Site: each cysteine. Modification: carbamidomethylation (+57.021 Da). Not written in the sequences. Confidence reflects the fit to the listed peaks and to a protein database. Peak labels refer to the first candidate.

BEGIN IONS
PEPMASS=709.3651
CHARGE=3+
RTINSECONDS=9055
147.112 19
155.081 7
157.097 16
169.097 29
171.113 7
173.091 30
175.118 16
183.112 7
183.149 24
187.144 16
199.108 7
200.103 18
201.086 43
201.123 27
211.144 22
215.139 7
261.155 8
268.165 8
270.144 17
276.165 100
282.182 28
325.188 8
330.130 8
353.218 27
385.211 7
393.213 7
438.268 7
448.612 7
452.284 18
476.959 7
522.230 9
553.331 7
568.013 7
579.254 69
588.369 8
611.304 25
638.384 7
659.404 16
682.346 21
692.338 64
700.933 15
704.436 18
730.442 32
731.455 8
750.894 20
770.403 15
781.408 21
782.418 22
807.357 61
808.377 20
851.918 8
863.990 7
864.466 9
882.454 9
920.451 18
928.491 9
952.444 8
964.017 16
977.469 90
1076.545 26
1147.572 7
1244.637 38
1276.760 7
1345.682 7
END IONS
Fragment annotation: [(157.10, "internal VG"), (169.10, "internal PA"), (171.11, "internal AV"), (173.09, "a(2)"), (175.12, "y(1)"), (183.11, "internal VT-H2O"), (183.15, "internal PL-CO"), (199.11, "internal TP"), (201.09, "b(2)"), (201.12, "internal VT"), (211.14, "internal PL"), (268.17, "internal PAV"), (270.14, "internal TPA"), (276.17, "y(2)"), (282.18, "internal PLA"), (325.19, "internal PAVG"), (330.13, "b(3)"), (353.22, "internal PLAA"), (385.21, "internal VGLD"), (438.27, "internal PAVGL"), (452.28, "internal PLAAV"), (522.23, "y(4)"), (553.33, "internal PLAAVT"), (579.25, "y(5)"), (611.30, "b(6)"), (682.35, "b(7)"), (692.34, "y(6)"), (781.41, "b(8)"), (807.36, "y(7)"), (882.45, "b(9)"), (920.45, "y(8)"), (977.47, "y(9)"), (1076.55, "y(10)"), (1147.57, "y(11)"), (1244.64, "y(12)"), (1345.68, "y(13)")]
Match: AEEPLAAVTPAVGLDLGMDTR (confident)
Formula: C91H152N24O32S
Precursor error: +0.4 ppm
Matched intensity: 73%
Cleavages seen: 16 of 20
Precursor neutral mass: 2125.073 Da

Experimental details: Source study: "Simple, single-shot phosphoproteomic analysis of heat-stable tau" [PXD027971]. Species listed for the study: Macaca mulatta and Rattus norvegicus. Recorded for this sample: material: dorsolateral prefrontal cortex; time: 15.5 years of age; age group: young; extract: heat-stable fraction, total lysate (unenriched). The protease used was trypsin. Mass spectrometer: Q Exactive.